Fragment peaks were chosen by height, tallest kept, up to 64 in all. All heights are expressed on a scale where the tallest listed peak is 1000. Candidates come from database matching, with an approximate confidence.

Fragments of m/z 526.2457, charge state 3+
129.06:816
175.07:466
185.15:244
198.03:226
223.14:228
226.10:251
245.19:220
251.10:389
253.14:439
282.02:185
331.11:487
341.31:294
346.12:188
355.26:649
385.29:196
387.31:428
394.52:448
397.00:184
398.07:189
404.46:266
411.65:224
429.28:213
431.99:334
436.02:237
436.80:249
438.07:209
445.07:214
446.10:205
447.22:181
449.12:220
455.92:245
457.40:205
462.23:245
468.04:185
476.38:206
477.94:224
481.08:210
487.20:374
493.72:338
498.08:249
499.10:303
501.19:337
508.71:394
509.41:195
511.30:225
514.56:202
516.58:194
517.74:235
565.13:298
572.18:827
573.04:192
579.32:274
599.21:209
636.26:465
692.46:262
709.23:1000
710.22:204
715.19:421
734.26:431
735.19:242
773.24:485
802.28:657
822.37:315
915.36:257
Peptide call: KTTNDMIHAENM(+15.99)R
Conf.: 99%
Could also be: none in contention
PTMs: oxidation on M12
Mass error: +1.2 ppm
Intensity explained: 18%
Bonds covered: 9 of 12
Labelled peaks:
129.06:816 unassigned
175.07:466 y1
185.15:244 unassigned
198.03:226 unassigned
223.14:228 b4^2
226.10:251 unassigned
245.19:220 unassigned
251.10:389 unassigned
253.14:439 unassigned
282.02:185 unassigned
331.11:487 b3
341.31:294 unassigned
346.12:188 b6^2
355.26:649 unassigned
385.29:196 unassigned
387.31:428 y6^2
394.52:448 unassigned
397.00:184 unassigned
398.07:189 unassigned
404.46:266 unassigned
411.65:224 unassigned
429.28:213 unassigned
431.99:334 unassigned
436.02:237 y3
436.80:249 unassigned
438.07:209 unassigned
445.07:214 b4
446.10:205 unassigned
447.22:181 unassigned
449.12:220 unassigned
455.92:245 unassigned
457.40:205 unassigned
462.23:245 unassigned
468.04:185 unassigned
476.38:206 unassigned
477.94:224 unassigned
481.08:210 unassigned
487.20:374 unassigned
493.72:338 unassigned
498.08:249 unassigned
499.10:303 unassigned
501.19:337 unassigned
508.71:394 unassigned
509.41:195 y8^2
511.30:225 unassigned
514.56:202 unassigned
516.58:194 unassigned
517.74:235 unassigned
565.13:298 y4
572.18:827 unassigned
573.04:192 unassigned
579.32:274 unassigned
599.21:209 unassigned
636.26:465 y5
692.46:262 unassigned
709.23:1000 unassigned
710.22:204 unassigned
715.19:421 unassigned
734.26:431 unassigned
735.19:242 unassigned
773.24:485 y6
802.28:657 unassigned
822.37:315 unassigned
915.36:257 unassigned

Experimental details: Sampled organism(s): Rattus norvegicus. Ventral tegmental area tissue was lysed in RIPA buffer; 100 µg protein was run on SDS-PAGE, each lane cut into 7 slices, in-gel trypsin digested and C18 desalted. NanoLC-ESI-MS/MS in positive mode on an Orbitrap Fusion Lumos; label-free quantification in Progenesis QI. Conditions of this sample: strain: Sprague Dawley; material: ventral tegmental area tissue; extract: RIPA lysate, SDS-PAGE in-gel trypsin digest. The experiment used Orbitrap Fusion Lumos as its mass spectrometer. Expect fragment mass errors of up to 0.5 m/z.